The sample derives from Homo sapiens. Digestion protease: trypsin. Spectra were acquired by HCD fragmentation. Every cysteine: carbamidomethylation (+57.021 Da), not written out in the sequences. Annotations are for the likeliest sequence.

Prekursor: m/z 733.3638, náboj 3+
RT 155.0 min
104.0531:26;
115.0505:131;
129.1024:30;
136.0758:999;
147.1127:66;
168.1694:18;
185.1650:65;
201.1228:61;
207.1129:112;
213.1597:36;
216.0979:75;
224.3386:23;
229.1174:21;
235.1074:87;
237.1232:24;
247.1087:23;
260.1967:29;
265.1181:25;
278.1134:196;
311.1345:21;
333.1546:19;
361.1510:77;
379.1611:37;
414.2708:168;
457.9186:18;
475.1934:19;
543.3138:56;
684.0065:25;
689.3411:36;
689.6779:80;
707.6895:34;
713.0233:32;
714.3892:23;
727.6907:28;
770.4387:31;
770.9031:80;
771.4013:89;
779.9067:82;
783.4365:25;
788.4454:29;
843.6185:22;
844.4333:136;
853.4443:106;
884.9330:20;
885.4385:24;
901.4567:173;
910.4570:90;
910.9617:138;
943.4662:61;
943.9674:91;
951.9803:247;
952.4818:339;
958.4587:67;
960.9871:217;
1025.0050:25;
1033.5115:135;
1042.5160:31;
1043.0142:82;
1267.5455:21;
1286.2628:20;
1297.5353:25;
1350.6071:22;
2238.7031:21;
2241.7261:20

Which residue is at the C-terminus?
Residue: lysine (K).

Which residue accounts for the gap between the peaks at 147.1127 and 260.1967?
Delta = 113.0840; match: leucine or isoleucine (L/I) (residue mass 113.0841).

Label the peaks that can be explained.
b1 = 115.0505; y1-H2O = 129.1024; imm Y = 136.0758; y1 = 147.1127; internal-TN = 216.0979; internal-YT-CO = 237.1232; internal-YT-H2O = 247.1087; y2 = 260.1967; internal-YT = 265.1181; b2 = 278.1134; b3-H2O = 361.1510; b3 = 379.1611; y4-H2O = 414.2708; b4-H2O = 475.1934; y5-H2O = 543.3138; precursor-NH3^3+ = 727.6907; y7-H2O = 770.4387; y14-H2O^2+ = 770.9031; y14-H2O^2+ M+1 = 771.4013; y14^2+ = 779.9067; y7 = 788.4454; y15-H2O^2+ = 844.4333; y15^2+ = 853.4443; y16-H2O^2+ = 901.4567; y16^2+ = 910.4570; y16^2+ M+1 = 910.9617; y17-H2O^2+ = 951.9803; y17-NH3^2+ = 952.4818; y17^2+ = 960.9871; y18-H2O^2+ = 1033.5115; y18^2+ = 1042.5160; b11 = 1297.5353

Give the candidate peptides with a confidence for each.
1) [Carbamyl]-AYTNFDAERDALNIETAIK (0.99)